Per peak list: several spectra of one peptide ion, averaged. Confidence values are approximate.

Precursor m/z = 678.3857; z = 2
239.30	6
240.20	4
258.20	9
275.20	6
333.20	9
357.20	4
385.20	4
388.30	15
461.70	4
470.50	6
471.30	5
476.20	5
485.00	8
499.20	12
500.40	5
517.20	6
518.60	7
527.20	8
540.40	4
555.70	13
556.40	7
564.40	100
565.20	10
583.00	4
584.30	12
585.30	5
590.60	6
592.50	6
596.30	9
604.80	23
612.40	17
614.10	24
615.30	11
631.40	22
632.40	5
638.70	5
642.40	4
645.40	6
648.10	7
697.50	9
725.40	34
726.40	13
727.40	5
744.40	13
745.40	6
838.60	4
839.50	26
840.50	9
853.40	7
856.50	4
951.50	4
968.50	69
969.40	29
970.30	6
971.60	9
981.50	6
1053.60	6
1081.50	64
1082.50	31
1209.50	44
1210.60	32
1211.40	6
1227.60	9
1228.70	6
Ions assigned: 258.20 y2-NH3, 275.20 y2, 357.20 a3, 385.20 b3, 388.30 y3, 485.00 b8 2+, 499.20 b4, 517.20 y4, 564.40 y9 2+, 584.30 a5, 612.40 b5, 631.40 y5, 632.40 y5 iso1, 697.50 a6, 725.40 b6, 726.40 b6 iso1, 744.40 y6, 745.40 y6 iso1, 839.50 b7, 840.50 b7 iso1, 951.50 b8-NH3, 968.50 b8, 969.40 b8 iso1, 971.60 y8, 1053.60 a9, 1081.50 b9, 1082.50 b9 iso1, 1209.50 b10, 1210.60 b10 iso1
Ranked matches:
- IDRNILNELQK (99%)
Modified residues: none
Molecular formula: C58H102N18O19
Calculated mass: 1354.7569 Da
Share of listed intensity explained: 71%
Bond coverage: 9 of 10
Source protein: Leucine-responsive regulatory protein (lrp, P0ACJ0)
Protein's organism: Escherichia coli
Stretches of unproven order: I1-D2

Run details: Derived from Escherichia coli. Fragmentation: CID. Fragment tolerance: 0.5 m/z.